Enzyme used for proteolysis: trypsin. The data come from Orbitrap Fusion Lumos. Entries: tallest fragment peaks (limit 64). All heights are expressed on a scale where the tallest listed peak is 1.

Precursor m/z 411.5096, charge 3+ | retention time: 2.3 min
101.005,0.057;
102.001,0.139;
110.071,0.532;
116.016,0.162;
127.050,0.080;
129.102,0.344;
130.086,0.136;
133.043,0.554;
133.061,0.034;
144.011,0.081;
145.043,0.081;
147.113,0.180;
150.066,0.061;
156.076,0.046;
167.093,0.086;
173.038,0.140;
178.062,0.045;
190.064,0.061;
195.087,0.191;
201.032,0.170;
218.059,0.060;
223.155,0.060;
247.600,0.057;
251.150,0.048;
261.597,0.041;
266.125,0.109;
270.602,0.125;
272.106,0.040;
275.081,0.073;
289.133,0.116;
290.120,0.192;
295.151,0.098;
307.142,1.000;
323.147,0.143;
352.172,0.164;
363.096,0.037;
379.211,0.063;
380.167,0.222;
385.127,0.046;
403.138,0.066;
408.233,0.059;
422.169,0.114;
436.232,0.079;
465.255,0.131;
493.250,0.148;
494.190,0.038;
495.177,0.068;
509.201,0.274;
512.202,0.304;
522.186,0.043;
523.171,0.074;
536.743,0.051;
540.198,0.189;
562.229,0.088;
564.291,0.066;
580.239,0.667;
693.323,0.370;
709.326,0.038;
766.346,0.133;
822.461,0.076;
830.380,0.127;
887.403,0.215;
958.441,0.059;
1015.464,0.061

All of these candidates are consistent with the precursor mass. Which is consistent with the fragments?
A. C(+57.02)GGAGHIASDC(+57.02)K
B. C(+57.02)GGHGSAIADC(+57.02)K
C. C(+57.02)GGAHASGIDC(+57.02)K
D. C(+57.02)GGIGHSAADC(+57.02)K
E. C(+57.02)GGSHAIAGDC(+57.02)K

Best fit: A
Matching b and y ions: 16 for A, 8 for B, 9 for C, 8 for D and 8 for E.

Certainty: 99%
Interpreted peaks: {"y1": 147.113, "y2": 307.142, "y3": 422.169, "y4": 509.201, "y5": 580.239, "y6": 693.323, "y7": 830.380, "y8": 887.403, "y9": 958.441, "y10": 1015.464, "y11^2": 536.743, "b2": 218.059, "b3": 275.081, "b5": 403.138, "b6": 540.198, "b6^2": 270.602, "y1-H2O": 129.102, "y1-NH3": 130.086, "y2-H2O": 289.133, "y2-NH3": 290.120, "y5-H2O": 562.229, "b5-H2O": 385.127, "b6-H2O": 522.186, "b6-H2O^2": 261.597, "a1": 133.043, "a2": 190.064, "a6": 512.202, "internal-GH-CO": 167.093, "internal-GH": 195.087, "internal-HI-CO": 223.155, "internal-HI": 251.150, "internal-AGH": 266.125, "internal-GAGH": 323.147, "internal-SDC(+57.02)": 363.096, "internal-AGHI": 379.211, "H immonium": 110.071}